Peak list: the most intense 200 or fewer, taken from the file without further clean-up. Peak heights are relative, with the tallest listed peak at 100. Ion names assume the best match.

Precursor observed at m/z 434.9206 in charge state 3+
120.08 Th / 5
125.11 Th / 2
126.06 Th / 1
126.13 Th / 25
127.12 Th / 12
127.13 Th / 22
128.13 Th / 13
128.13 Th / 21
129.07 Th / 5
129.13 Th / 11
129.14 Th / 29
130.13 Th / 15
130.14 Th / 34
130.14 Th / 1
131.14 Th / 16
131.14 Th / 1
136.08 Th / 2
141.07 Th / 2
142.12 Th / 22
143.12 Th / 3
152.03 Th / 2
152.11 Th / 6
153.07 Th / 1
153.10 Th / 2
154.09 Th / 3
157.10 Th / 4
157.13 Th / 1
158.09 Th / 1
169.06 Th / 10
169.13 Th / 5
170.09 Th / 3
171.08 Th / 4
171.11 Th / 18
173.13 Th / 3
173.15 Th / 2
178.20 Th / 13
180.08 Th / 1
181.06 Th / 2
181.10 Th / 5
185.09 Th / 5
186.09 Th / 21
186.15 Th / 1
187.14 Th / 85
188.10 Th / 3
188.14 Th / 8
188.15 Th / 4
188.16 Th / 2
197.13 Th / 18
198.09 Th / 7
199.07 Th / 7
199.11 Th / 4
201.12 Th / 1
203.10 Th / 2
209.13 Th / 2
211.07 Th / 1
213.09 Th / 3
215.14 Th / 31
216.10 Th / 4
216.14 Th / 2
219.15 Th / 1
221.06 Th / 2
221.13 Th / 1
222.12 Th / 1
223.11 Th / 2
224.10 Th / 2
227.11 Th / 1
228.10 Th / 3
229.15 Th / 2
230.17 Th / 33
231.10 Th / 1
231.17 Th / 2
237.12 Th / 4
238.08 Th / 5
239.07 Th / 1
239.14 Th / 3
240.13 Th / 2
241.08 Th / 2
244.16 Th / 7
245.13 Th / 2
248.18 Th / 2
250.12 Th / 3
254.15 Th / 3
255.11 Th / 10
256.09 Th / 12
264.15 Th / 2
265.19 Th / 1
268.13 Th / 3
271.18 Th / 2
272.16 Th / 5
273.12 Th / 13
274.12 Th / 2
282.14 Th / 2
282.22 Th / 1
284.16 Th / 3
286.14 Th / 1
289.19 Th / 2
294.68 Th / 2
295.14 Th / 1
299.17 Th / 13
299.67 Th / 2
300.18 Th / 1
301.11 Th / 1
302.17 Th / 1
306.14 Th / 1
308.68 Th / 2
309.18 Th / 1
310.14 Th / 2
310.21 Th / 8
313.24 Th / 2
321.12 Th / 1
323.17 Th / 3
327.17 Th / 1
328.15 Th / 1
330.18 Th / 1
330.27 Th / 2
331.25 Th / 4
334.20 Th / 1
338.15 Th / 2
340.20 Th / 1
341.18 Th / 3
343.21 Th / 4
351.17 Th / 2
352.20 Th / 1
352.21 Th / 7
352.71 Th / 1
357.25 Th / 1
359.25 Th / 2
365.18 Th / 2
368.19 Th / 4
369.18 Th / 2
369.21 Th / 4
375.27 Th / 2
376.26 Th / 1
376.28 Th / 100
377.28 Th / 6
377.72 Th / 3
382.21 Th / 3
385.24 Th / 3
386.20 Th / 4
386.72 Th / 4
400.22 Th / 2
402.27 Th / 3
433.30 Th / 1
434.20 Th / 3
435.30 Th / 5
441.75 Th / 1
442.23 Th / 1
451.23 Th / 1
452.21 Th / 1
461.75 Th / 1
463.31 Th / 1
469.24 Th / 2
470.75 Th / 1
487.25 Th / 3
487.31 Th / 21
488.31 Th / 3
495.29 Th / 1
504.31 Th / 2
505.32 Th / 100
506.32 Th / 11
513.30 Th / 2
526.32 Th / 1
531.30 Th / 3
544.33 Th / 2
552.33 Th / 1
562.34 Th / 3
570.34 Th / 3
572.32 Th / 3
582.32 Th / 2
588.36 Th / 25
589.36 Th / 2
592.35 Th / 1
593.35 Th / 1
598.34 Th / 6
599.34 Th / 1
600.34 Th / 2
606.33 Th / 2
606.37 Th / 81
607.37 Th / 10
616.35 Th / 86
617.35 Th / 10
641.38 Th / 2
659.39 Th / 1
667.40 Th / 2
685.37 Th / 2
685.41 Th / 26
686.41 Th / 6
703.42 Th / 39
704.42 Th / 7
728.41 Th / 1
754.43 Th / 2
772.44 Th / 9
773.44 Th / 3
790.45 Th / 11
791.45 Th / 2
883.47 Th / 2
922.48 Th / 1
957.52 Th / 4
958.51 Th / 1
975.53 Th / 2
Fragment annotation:
376.28: y1
505.32: y2
606.37: y3
703.42: y4
352.21: y4(2+)
790.45: y5
975.53: y7
215.14: b2
385.24: b4
513.30: b5
600.34: b6
359.25: y1-17
487.31: y2-18
244.16: y2-18(2+)
588.36: y3-18
294.68: y3-18(2+)
685.41: y4-18
343.21: y4-18(2+)
772.44: y5-18
386.72: y5-18(2+)
957.52: y7-18
958.51: y7-17
197.13: b2-18
310.21: b3-18
495.29: b5-18
582.32: b6-18
187.14: a2
357.25: a4
143.12: internal-IG-28
157.10: internal-SP-28
158.09: internal-GQ-28
171.11: internal-IG
181.10: internal-PT-18
185.09: internal-SP
186.09: internal-GQ
188.10: internal-QS-28
198.09: internal-QS-18
199.11: internal-PT
203.10: internal-TE-28
213.09: internal-TE-18
216.10: internal-QS
231.10: internal-TE
254.15: internal-TIG-18
255.11: internal-GQS-18
268.13: internal-SPT-18
272.16: internal-TIG
273.12: internal-GQS
286.14: internal-SPT
299.17: internal-IGQ
310.14: internal-PTE-18
328.15: internal-PTE
386.20: internal-IGQS
400.22: internal-TIGQ
230.17: tag ion
126.13: reporter ion
127.12: reporter ion
127.13: reporter ion
128.13: reporter ion
128.13: reporter ion
129.13: reporter ion
129.14: reporter ion
130.13: reporter ion
130.14: reporter ion
130.14: reporter ion
131.14: reporter ion
131.14: reporter ion
188.15: a2 iso1
216.14: b2 iso1
231.17: tag ion iso1
274.12: internal-GQS iso1
300.18: internal-IGQ iso1
352.71: y4(2+) iso1
377.28: y1 iso1
488.31: y2-18 iso1
506.32: y2 iso1
589.36: y3-18 iso1
607.37: y3 iso1
686.41: y4-18 iso1
704.42: y4 iso1
773.44: y5-18 iso1
791.45: y5 iso1
Best hit: ITIGQSPTEK(+229.16) - very high
Mods: a TMT 6/10/11-plex tag on K10 | Chemical formula: C54[13C]4H100N13[15N]O19 | Theoretical neutral mass: 1301.7394 Da | Backbone bonds with an ion: 8 of 9 | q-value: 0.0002 | Protein match: C-1-tetrahydrofolate synthase, cytoplasmic (Mthfd1, Q922D8) | Location: 544-553 | Taxon: Mus musculus | Precursor neutral mass: 1301.740 Da | Stretches of unproven order: I1-T2

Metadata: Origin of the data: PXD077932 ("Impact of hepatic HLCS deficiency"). The sample is from Mus musculus. Recorded for this sample: run type: fraction series; material: liver; genotype: Hlcs floxed; time: 24 h fasted; tmt mix: eGFP-injected control and iCre-injected Hlcs liver knockout; fraction: 18. Peptides were generated by digestion with trypsin. Instrument = Orbitrap Fusion Lumos; fragmentation = HCD.